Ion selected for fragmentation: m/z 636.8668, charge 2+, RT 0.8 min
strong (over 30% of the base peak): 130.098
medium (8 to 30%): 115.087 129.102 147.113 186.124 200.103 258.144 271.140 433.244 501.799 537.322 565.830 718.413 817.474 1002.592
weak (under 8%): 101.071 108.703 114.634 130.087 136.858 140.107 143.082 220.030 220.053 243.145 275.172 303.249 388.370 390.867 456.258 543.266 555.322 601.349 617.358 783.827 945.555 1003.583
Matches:
1) AAGAGKVTK(+56.03)SAQK - 0.90
Mods: propionylation on K9
Elemental formula: C54H97N17O18
Mass error: -0.6 ppm
Precursor neutral mass: 1271.719 Da
What each peak is: 129.10 (y1-H2O) | 565.83 (y11 2+) | 200.10 (b3) | 817.47 (y7) | 1002.59 (y9) | 147.11 (y1) | 718.41 (y6) | 433.24 (y4) | 501.80 (y9 2+) | 115.09 (a2) | 186.12 (int(GK)) | 537.32 (y10 2+) | 258.14 (y2-NH3) | 271.14 (b4) | 617.36 (y5) | 601.35 (y12 2+) | 456.26 (b6) | 243.15 (a4) | 555.32 (b7) | 143.08 (b2) | 275.17 (y2) | 101.07 (imm. Q) | 130.09 (y1-NH3)

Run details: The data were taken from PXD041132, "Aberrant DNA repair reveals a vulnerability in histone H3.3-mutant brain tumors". This one is from Homo sapiens. Sample conditions: strain: U2OS; material: cells (histone gel bands from total extract). Proteins were subjected to digestion with trypsin. How were the spectra acquired? On Q Exactive HF, using HCD.